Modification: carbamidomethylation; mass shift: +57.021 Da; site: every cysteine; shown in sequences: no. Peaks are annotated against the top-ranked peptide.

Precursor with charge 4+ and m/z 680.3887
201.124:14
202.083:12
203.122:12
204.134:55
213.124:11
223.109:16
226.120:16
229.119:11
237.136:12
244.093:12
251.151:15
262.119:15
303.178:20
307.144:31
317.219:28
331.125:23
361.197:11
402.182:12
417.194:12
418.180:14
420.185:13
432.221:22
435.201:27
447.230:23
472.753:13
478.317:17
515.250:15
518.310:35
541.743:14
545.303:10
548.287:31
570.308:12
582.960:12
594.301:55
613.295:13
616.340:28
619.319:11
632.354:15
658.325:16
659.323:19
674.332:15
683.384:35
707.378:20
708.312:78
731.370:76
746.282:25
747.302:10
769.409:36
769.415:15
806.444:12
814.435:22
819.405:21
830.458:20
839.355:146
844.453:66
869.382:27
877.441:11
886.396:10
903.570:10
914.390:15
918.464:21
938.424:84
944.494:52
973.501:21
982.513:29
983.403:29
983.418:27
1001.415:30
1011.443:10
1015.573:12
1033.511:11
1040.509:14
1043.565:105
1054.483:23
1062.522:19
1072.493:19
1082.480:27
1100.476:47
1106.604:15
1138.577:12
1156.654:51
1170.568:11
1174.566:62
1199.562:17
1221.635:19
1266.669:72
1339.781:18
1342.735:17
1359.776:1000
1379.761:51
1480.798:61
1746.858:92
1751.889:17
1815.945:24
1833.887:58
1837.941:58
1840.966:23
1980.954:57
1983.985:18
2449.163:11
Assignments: 518.31 y4, 632.35 y5, 769.41 y6, 982.51 y8, 361.20 y9+++, 1266.67 y11, 1379.76 y12, 1480.80 y13, 814.44 y14++, 1815.95 y16, 478.32 b4, 903.57 b8, 1339.78 b12
Proposed sequence: KLHVKPSISTFTLGQVNVHNPFVR (strong)
Elemental formula: C125H200N36O32 | Calculated monoisotopic mass: 2717.5129 Da | Precursor mass error: +4.7 ppm | Backbone bonds with an ion: 11 of 23 | Protein: Vitellogenin (NEMVEDRAFT_v1g205229, A7S177) | Residues: 955-978 | Neutral mass: 2717.526 Da

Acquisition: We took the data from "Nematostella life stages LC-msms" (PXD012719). This one is from Nematostella vectensis. Digestion: trypsin. Data acquired on Q Exactive. Note that fragments of known charge are reported as if singly charged.